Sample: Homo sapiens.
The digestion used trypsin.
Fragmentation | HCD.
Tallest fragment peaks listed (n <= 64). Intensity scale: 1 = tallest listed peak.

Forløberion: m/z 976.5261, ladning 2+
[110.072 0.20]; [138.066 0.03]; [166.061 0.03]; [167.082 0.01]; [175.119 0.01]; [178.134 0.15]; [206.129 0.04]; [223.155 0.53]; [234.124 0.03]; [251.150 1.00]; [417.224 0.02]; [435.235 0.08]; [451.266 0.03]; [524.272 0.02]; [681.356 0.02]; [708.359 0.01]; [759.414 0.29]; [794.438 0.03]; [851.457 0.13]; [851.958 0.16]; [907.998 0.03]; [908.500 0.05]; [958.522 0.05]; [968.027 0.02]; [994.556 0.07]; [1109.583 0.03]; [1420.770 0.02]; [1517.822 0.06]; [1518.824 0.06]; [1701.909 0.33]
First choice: HLPSPPTLDSIITEYLR
Match confidence: almost certain, 99%
Precursor error: -2.0 ppm | Intensity explained: 90% | Bond coverage: 10 of 16 | Protein: DDB1- and CUL4-associated factor 1 (DCAF1, Q9Y4B6) | Protein positions: 997-1013 | Protein's organism: Homo sapiens | Observed mass: 1951.038 Da | Residues whose order the peaks leave open: P3-S4, P6-L8, S10-I11, T13-E14, Y15-L16
Fragment assignments: 251.150 -> b2 | 223.155 -> a2 | 1701.909 -> y15 | 759.414 -> y13²⁺ | 110.072 -> imm(H) | 851.958 -> y15²⁺ isotope | 851.457 -> y15²⁺ | 435.235 -> b4 | 994.556 -> y8 | 1518.824 -> y13 isotope | 1517.822 -> y13 | 908.500 -> y16²⁺ isotope | 451.266 -> y3 | 907.998 -> y16²⁺ | 794.438 -> y6 | 1109.583 -> y9 | 681.356 -> y5 | 1420.770 -> y12 | 417.224 -> b4-H2O | 524.272 -> int. PPTLD | 175.119 -> y1